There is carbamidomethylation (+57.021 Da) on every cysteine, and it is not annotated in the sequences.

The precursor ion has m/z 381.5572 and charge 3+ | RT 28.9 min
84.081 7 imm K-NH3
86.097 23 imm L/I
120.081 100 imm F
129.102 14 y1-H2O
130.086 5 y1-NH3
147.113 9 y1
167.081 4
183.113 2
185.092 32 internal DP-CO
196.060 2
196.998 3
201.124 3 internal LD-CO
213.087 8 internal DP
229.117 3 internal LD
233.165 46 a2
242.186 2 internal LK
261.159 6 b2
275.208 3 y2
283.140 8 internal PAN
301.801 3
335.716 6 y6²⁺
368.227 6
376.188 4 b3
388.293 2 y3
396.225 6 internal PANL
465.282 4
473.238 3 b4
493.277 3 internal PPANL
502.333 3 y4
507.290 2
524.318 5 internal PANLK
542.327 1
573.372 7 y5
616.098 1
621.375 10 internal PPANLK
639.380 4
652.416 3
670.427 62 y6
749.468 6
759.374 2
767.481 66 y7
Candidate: FLDPPANLKK
Probability: 0.99
Mods: none | Formula: C54H87N13O14 | Theoretical neutral mass: 1141.6495 Da | Matched intensity: 91% | Bonds covered: 8 of 9 | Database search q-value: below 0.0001 | Stretches of unproven order: F1-L2

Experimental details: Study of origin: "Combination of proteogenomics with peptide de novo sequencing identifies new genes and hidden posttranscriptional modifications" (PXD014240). organism=Sordaria macrospora. Conditions of this sample: strain: R19027 (wild type); genotype: wild type; genome: PRJNA391581; material: mycelium; time: 7 days; medium: BMM liquid medium; method: trypsin digestion, pH 8. Digestion: trypsin.